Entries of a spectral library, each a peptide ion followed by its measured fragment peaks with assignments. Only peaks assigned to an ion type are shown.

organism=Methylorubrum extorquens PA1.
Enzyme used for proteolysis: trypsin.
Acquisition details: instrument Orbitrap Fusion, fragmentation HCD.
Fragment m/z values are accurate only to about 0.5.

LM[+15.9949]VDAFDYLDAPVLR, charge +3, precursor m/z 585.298
120.2: 122 = imm. F; 136.1: 816 = imm. Y; 175.3: 110 = y1; 261.2: 157 = b2; 392.2: 116 = y7++; 484.4: 671 = y4
485.4: 78 = y4 iso1; 546.3: 193 = b5; 555.4: 775 = y5; 556.4: 79 = y5 iso1; 579.5: 340 = p-H2O+++; 591.5: 69 = b10-H2O++
600.6: 77 = b10++; 670.5: 999 = y6; 671.5: 207 = y6 iso1; 693.5: 66 = b6; 783.5: 290 = y7; 808.5: 280 = b7
971.5: 82 = b8
Probability correct: 99%

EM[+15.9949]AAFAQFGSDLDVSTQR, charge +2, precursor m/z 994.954
175.1: 166 = y1; 277.1: 255 = b2; 348.1: 332 = b3; 404.2: 145 = y3; 419.2: 438 = b4; 491.3: 922 = y4
566.3: 125 = b5; 590.4: 433 = y5; 619.3: 144 = b6-H2O; 637.3: 141 = b6; 705.5: 335 = y6; 765.3: 136 = b7
818.5: 264 = y7; 933.6: 185 = y8; 1020.5: 205 = y9; 1077.6: 999 = y10; 1078.6: 201 = y10 iso1; 1224.6: 693 = y11
1225.7: 232 = y11 iso1; 1335.6: 228 = y12-NH3; 1352.7: 311 = y12; 1353.6: 179 = y12 iso1; 1423.8: 364 = y13; 1570.8: 171 = y14
Probability correct: 99%